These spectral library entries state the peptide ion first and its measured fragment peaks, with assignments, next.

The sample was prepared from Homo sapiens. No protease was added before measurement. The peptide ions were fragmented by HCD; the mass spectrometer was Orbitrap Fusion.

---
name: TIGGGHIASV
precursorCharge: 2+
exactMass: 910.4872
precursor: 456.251
masses: [77.484,84.044,84.081,86.096,101.071,110.071,118.086,120.081,122.071,129.102,142.123,143.118,150.066,157.134,159.113,167.093,169.134,173.482,178.134,185.129,187.108,187.144,187.154,195.088,205.118,207.088,215.139,223.155,224.114,251.151,252.109,272.160,281.136,309.131,349.200,364.209,377.192,380.168,394.220,397.712,410.853,422.215,436.231,447.212,447.246,447.747,465.257,493.252,513.314,523.261,541.311,552.289,562.273,580.285,583.321,584.349,640.341,679.352,697.362,697.435,707.382,725.430,727.410,794.415]
heights: [2,3,2,23,12,16,4,2,1,2,5,4,5,5,2,4,1,3,1,2,14,100,1,2,5,1,27,2,1,2,2,1,16,21,1,4,1,2,14,2,1,16,1,1,1,2,5,12,1,2,2,1,2,6,1,1,2,3,75,4,4,10,8,2]
label: [null,null,null,"imm L/I",null,"imm H","y1",null,null,null,null,null,null,"int IA-CO",null,"int GH-CO",null,null,null,"int IA","y2-H2O","a2",null,"int GH","y2",null,"b2","int HI-CO",null,"int HI","int GGH","b3",null,"int GGGH",null,null,null,null,null,"b9^2+",null,null,null,null,"parent-H2O^2+",null,null,null,null,"b6",null,null,null,null,"y6",null,"y7","y8-H2O","y8",null,"b8",null,null,"b9"]
P(correct): 99%

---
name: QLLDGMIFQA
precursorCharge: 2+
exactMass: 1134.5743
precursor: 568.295
masses: [84.044,84.081,86.096,86.099,90.055,101.071,104.053,120.081,129.103,132.102,136.076,165.102,173.129,173.485,174.066,196.145,197.129,200.103,201.087,214.155,218.114,219.134,229.119,233.166,242.151,276.135,279.171,280.165,286.140,302.153,304.097,348.156,355.235,365.182,386.208,389.219,393.251,417.182,459.742,468.255,509.272,510.256,523.771,527.235,545.240,550.277,559.290,559.786,582.329,640.313,641.305,645.272,658.324,743.412,753.396,754.387,771.327,771.407,857.425,900.468,901.460,916.514,918.474,1004.503]
heights: [14,4,52,3,4,14,5,100,3,13,4,8,3,9,3,3,4,18,12,7,18,7,4,4,5,29,6,3,7,3,5,6,4,12,3,5,3,4,17,3,3,10,7,3,3,3,3,3,3,9,6,3,19,4,12,6,3,54,5,4,3,5,16,3]
label: ["imm Q-NH3",null,"imm L/I",null,"y1","a1","imm M","imm F",null,null,null,null,null,null,null,null,null,"y2-H2O","y2-NH3","a2","y2",null,"int LD",null,"b2","int FQ",null,null,"int LDG","int GMI","int DGM","y3-NH3","b3","y3",null,"int IFQ",null,"int LDGM",null,null,"b5-H2O","b5-NH3",null,null,null,null,"parent-H2O^2+","parent-NH3^2+",null,"b6-H2O",null,null,"b6","a7","b7-H2O","b7-NH3",null,"b7",null,"b8-H2O",null,null,"b8",null]
P(correct): 99%

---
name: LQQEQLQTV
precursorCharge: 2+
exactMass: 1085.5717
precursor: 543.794
masses: [84.044,84.081,86.096,101.071,110.071,118.086,129.066,129.102,131.118,132.102,173.128,173.484,187.144,201.123,212.103,213.087,219.134,225.123,230.114,233.150,240.098,241.082,242.150,257.124,258.109,312.156,329.182,347.193,353.182,368.156,369.141,370.208,386.167,434.730,442.266,460.277,476.249,476.742,477.717,481.240,482.226,485.254,499.251,516.278,525.782,526.276,534.260,534.788,609.299,610.283,627.310,653.264,723.368,736.300,740.394,754.310,757.300,789.380,827.426,851.426,853.379,868.451,954.430,969.498]
heights: [37,10,100,33,7,29,9,6,22,24,14,7,10,15,15,9,82,10,8,60,17,9,43,6,17,9,27,20,12,8,19,17,19,7,8,14,9,7,22,6,9,35,21,6,6,13,7,78,7,10,38,11,6,9,31,13,25,5,6,10,52,53,14,8]
label: ["imm E-H2O",null,"imm L/I","imm Q",null,"y1",null,null,null,null,null,null,null,"y2-H2O","int QT-H2O",null,"y2","b2-NH3","int QT",null,"int QE-H2O",null,"b2","int QQ","int QE",null,"y3-H2O","y3","b3-NH3","int QQE-H2O",null,"b3","int QQE",null,"y4-H2O","y4",null,null,null,"b4-H2O","b4-NH3",null,"b4",null,null,null,null,"parent-H2O^2+","b5-H2O","b5-NH3","b5",null,"b6-NH3",null,"b6",null,null,null,"y7-H2O","b7-NH3",null,"b7",null,"b8"]
P(correct): 99%

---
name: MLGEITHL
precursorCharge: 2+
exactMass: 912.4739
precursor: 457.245
masses: [84.081,86.096,102.055,104.053,110.071,118.086,129.102,132.102,138.066,143.118,150.066,156.077,157.134,159.092,167.093,169.134,171.113,172.115,173.129,173.481,185.129,187.071,189.123,195.088,197.129,201.124,211.119,215.139,217.137,219.134,223.155,239.114,245.132,251.150,269.161,279.109,298.156,300.156,302.153,352.199,370.209,391.726,392.193,401.203,415.255,431.195,433.242,433.924,448.238,483.292,510.267,520.252,538.262,543.351,556.273,612.338,623.351,651.345,669.357,683.383,695.425,729.429,782.441,796.472]
heights: [4,52,3,49,34,8,9,4,2,8,2,4,14,7,3,6,6,38,3,3,6,5,2,4,4,2,2,3,88,5,2,12,31,7,31,2,2,5,3,2,14,2,3,2,4,3,2,2,3,10,5,4,7,2,3,4,2,7,100,3,2,11,26,4]
label: [null,"imm L/I","imm E","imm M","imm H",null,null,"y1",null,"int LG-CO",null,null,null,null,null,null,"int LG",null,null,null,null,"int GE",null,null,"int IT-H2O",null,"int TH-CO","int IT","a2",null,null,"int TH","b2","y2-H2O","y2",null,null,"int LGE","b3","y3-H2O","y3","y7^2+",null,"int GEIT",null,"b4",null,null,"parent-H2O^2+","y4",null,null,null,null,null,"y5",null,"y6-H2O","y6",null,null,null,"y7",null]
P(correct): 99%

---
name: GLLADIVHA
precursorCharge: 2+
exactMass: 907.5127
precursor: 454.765
masses: [84.081,86.096,86.099,87.055,110.071,118.086,120.081,129.102,132.102,143.118,156.077,157.134,166.061,171.113,173.129,173.485,177.087,185.129,189.087,199.181,201.124,209.104,209.140,217.082,227.114,229.119,237.135,239.176,246.145,249.124,277.119,284.197,300.156,318.181,326.182,330.167,338.153,355.235,369.711,385.245,392.146,399.188,399.224,413.240,439.266,445.194,445.758,447.224,465.244,482.063,508.289,536.283,554.294,591.263,607.236,625.330,649.367,663.300,721.303,738.331,738.414,759.329,777.340,778.330]
heights: [3,100,2,3,24,2,19,4,6,64,1,7,1,27,2,3,1,7,1,1,4,5,1,2,31,3,4,3,1,3,3,14,9,2,6,1,1,3,21,2,2,2,2,1,4,2,3,2,2,1,2,4,21,1,1,41,2,2,3,4,31,2,3,3]
label: [null,"imm L/I",null,null,"imm H",null,null,null,null,"a2",null,"int LA-CO",null,"b2",null,null,null,"int LA",null,null,"int DI-CO","y2-H2O","int VH-CO",null,"y2","int DI","int VH",null,null,null,null,"b3","int LAD",null,"y3",null,null,"b4","y7^2+",null,null,null,"int ADIV","int LLAD","y4",null,"parent-H2O^2+",null,"int DIVH",null,null,"y5-H2O","y5",null,null,"y6",null,null,null,null,"y7",null,null,null]
P(correct): 99%